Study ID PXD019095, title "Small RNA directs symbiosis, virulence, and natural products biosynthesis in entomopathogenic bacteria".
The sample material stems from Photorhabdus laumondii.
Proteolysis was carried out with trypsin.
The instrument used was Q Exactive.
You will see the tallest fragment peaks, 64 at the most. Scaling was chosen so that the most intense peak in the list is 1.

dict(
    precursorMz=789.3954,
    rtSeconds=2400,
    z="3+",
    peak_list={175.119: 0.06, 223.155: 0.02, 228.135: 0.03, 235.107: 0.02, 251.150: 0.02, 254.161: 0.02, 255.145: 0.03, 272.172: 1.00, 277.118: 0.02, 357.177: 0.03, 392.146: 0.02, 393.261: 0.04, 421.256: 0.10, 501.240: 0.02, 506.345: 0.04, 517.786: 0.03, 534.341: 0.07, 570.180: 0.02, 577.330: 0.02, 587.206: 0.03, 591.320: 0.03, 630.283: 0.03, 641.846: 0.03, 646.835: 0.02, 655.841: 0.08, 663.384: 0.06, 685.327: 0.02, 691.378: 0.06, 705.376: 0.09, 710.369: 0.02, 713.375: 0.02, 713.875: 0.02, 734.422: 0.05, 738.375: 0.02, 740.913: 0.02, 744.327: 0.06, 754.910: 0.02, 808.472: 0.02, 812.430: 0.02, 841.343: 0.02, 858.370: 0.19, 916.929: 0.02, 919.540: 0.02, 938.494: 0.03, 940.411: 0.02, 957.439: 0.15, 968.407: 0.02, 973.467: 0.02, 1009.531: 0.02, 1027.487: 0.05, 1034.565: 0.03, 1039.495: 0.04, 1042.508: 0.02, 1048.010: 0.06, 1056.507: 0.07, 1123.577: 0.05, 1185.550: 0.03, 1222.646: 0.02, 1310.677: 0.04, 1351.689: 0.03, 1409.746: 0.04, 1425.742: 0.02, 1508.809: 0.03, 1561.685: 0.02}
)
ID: LGLHIEAGKDFEVVNNENDPR
Confidence in the match: secure, 99%
Close rivals: none found
Chemical formula: C102H160N30O35 | Share of listed intensity explained: 79% | Cleavages seen: 15 of 20 | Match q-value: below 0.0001 | Organism: Photorhabdus laumondii | Order not shown by the fragments: L1-H4, G8-K9, N18-D19
Labelled peaks: 175.12: y1 +R, 272.17: y2 +P, 501.24: y4 +ND, 630.28: y5 +E, 744.33: y6 +N, 858.37: y7 +N, 957.44: y8 +V, 1056.51: y9 +V, 1185.55: y10 +E, 916.93: y16^2+, 973.47: y17^2+ +I, 421.26: b4, 534.34: b5 +I, 663.38: b6 +E, 734.42: b7 +A, 919.54: b9 +GK, 1034.57: b10 +D, 517.79: b10^2+, 591.32: b11^2+ +F, 1310.68: b12 +E, 655.84: b12^2+, 1409.75: b13 +V, 705.38: b13^2+, 1508.81: b14 +V, 754.91: b14^2+, 1048.01: b19^2+, 254.16: y2-18, 255.15: y2-17, 841.34: y7-17, 940.41: y8-17, 646.84: b12-18^2+, 393.26: a4, 506.35: a5, 223.16: int. LH-28, 251.15: int. LH, 277.12: int. FE, 392.15: int. DFE